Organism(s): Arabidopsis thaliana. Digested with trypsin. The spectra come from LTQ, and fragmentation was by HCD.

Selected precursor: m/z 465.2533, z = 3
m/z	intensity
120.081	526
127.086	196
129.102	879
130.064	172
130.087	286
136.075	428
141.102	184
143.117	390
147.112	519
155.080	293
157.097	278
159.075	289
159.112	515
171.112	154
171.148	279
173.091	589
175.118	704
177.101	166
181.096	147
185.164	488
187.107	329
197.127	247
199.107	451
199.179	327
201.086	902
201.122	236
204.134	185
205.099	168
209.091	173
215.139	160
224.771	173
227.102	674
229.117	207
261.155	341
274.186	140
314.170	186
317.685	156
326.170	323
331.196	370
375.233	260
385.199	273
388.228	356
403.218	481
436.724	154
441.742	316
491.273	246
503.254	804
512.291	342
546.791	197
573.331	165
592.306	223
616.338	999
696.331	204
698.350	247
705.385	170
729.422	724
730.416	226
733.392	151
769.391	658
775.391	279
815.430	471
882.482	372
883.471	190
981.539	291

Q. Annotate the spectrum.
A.
- 175.118: y1
- 274.186: y2
- 375.233: y3
- 512.291: y4
- 698.350: y5
- 769.391: y6
- 385.199: y6++
- 882.482: y7
- 441.742: y7++
- 981.539: y8
- 491.273: y8++
- 403.218: y10+++
- 187.107: b2
- 546.791: y9-H2O++
- 159.112: a2
- 326.170: internal-PEV

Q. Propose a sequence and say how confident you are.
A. VSPEVIAE(cam)HTVR [highly likely]; else VSPEVIAEH(cam)TVR [less likely]